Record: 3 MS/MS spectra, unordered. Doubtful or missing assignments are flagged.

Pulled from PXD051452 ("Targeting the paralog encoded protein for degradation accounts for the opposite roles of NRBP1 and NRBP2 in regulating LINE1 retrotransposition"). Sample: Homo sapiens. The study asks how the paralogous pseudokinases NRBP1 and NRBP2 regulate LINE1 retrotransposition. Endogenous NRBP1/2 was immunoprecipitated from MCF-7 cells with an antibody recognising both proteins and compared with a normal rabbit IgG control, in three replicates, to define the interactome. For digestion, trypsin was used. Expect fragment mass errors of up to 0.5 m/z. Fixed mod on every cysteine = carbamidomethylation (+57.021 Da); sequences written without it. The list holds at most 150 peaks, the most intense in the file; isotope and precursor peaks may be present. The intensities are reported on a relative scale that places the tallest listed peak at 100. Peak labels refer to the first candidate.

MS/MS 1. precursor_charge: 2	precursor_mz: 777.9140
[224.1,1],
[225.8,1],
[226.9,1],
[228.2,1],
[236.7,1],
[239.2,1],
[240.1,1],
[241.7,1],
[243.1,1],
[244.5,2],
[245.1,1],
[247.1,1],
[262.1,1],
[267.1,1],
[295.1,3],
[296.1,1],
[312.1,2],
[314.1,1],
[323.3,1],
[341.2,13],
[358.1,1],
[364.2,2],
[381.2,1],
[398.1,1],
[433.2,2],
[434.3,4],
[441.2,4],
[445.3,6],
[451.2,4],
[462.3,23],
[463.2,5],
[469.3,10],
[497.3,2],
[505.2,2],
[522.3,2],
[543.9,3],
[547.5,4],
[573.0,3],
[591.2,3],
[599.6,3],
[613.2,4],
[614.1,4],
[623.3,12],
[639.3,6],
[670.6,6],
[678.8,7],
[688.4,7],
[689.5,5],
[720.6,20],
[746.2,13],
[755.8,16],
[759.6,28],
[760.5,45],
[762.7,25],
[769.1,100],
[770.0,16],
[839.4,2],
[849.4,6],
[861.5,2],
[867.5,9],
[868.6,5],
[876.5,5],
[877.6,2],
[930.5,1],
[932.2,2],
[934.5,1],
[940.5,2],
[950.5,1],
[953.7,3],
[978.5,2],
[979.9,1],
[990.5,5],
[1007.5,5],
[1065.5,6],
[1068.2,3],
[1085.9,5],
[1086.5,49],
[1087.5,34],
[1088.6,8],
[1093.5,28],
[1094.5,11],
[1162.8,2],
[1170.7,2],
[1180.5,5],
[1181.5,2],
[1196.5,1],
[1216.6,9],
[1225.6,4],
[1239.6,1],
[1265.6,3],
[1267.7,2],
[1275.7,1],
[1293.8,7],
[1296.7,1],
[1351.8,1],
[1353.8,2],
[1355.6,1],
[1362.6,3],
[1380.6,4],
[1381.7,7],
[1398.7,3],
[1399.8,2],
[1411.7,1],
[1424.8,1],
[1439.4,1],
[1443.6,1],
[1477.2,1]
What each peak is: 462.3 -> y4 | 591.2 -> y5 +E | 688.4 -> y6 +P | 876.5 -> y8 +TS | 1086.5 -> y10 +PL | 543.9 -> y10^2 | 469.3 -> b5 | 867.5 -> b9 | 1093.5 -> b11 +PE | 1180.5 -> b12 +S | 1293.8 -> b13 +L | 1380.6 -> b14 +S | 445.3 -> y4-NH3 | 1225.6 -> y11-NH3 | 1353.8 -> y13-NH3 | 295.1 -> b4-H2O | 451.2 -> b5-H2O | 849.4 -> b9-H2O | 1162.8 -> b12-H2O | 1362.6 -> b14-H2O | 441.2 -> a5 | 769.1 -> parent-H2O^2 | 463.2 -> y4 iso1 | 868.6 -> b9 iso1 | 877.6 -> y8 iso1 | 1087.5 -> y10 iso1 | 1094.5 -> b11 iso1 | 1181.5 -> b12 iso1
Peptide: (+42.01)-AAGARPLTSPESLSR [fairly high, 85%] or anything else [very low, 15%]
Mods: acetylation on the N-terminus
Chemical formula: C65H111N21O23
Monoisotopic mass: 1553.8162 Da
Precursor error: -1.7 ppm
Bonds covered: 8 of 14
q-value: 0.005
From protein: Large proline-rich protein BAG6 (BAG6, P46379)
Protein's organism: Homo sapiens

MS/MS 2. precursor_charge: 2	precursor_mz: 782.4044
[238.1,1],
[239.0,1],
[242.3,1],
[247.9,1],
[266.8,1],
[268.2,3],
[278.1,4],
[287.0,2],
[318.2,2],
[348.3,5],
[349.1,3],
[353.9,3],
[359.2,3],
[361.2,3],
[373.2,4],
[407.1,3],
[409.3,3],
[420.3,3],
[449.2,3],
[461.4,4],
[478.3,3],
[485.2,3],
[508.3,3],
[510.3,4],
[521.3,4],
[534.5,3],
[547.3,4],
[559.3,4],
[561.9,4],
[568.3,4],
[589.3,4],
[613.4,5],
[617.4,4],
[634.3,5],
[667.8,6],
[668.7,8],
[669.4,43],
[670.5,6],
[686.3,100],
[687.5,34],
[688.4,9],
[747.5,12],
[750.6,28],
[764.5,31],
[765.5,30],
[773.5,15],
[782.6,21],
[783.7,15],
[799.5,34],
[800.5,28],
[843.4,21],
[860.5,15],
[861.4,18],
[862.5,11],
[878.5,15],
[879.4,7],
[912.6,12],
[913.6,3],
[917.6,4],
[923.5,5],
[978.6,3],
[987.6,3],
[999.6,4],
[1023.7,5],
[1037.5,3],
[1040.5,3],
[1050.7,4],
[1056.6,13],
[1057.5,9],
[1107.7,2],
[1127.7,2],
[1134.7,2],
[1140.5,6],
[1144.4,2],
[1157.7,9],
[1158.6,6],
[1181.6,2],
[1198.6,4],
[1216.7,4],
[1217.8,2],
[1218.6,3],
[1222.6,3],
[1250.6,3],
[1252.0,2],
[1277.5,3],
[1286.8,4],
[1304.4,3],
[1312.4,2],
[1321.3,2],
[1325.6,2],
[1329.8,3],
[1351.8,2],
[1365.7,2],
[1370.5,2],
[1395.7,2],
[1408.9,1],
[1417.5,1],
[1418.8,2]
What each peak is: 348.3 -> y4 | 461.4 -> y5 +I | 589.3 -> y7 +GA | 686.3 -> y8 +P | 799.5 -> y9 +L | 912.6 -> y10 +I | 999.6 -> y11 +S | 1056.6 -> y12 +G | 1157.7 -> y13 +T | 1286.8 -> y14 +E | 278.1 -> b2 +YN | 407.1 -> b3 +E | 508.3 -> b4 +T | 878.5 -> b8 | 1216.7 -> b12 | 669.4 -> y8-NH3 | 547.3 -> b5-H2O | 634.3 -> b6-H2O | 747.5 -> b7-H2O | 860.5 -> b8-H2O | 861.4 -> b8-NH3 | 1198.6 -> b12-H2O | 773.5 -> parent-H2O^2 | 670.5 -> y8-NH3 iso1 | 687.5 -> y8 iso1 | 862.5 -> b8-NH3 iso1 | 879.4 -> b8 iso1 | 913.6 -> y10 iso1 | 1057.5 -> y12 iso1 | 1158.6 -> y13 iso1 | 1217.8 -> b12 iso1
Peptide: YNETGSILPGAIGGSK [high, 99%]
Mods: none
Chemical formula: C68H110N18O24
Monoisotopic mass: 1562.7940 Da
Precursor error: +0.1 ppm
Bonds covered: 10 of 15
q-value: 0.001

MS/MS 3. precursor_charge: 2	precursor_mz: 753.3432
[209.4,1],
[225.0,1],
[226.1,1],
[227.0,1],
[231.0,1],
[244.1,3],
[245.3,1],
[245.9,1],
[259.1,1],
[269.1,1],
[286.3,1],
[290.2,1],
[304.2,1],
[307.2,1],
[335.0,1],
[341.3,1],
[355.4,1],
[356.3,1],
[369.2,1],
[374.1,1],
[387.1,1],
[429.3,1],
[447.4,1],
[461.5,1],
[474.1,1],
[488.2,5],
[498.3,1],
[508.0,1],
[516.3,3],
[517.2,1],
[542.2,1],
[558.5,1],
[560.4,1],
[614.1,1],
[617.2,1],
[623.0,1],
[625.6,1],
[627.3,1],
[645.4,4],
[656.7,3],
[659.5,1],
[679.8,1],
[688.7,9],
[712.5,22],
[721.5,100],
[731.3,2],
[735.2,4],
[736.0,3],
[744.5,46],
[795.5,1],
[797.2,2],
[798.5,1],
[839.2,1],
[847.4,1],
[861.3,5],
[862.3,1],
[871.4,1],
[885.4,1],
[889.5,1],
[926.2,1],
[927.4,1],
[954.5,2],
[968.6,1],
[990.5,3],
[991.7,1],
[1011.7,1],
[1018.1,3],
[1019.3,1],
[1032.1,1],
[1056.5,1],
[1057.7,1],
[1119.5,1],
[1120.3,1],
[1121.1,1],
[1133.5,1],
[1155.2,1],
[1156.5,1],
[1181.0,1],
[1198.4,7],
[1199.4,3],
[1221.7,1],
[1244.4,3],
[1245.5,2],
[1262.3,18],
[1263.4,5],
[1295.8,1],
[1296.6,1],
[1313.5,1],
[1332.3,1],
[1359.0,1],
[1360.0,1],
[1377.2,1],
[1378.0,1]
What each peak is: 244.1 -> y2 +PK | 990.5 -> y8 | 688.7 -> y11^2 +RTE | 516.3 -> b4 | 645.4 -> b5 +E | 1018.1 -> b8 +PM(+15.99)E | 1262.3 -> b10 +TE(+14.02) | 1244.4 -> b10-H2O | 744.5 -> parent-H2O^2 | 517.2 -> b4 iso1 | 991.7 -> y8 iso1 | 1019.3 -> b8 iso1 | 1263.4 -> b10 iso1
Peptide: ERTEEPM(+15.99)ETE(+14.02)PK [medium, 70%] or ERTEEPM(+15.99)E(+14.02)TEPK [very low, 10%] or anything else [very low, 20%]
From protein: Chromodomain-helicase-DNA-binding protein 4 (CHD4, Q14839)
Protein's organism: Homo sapiens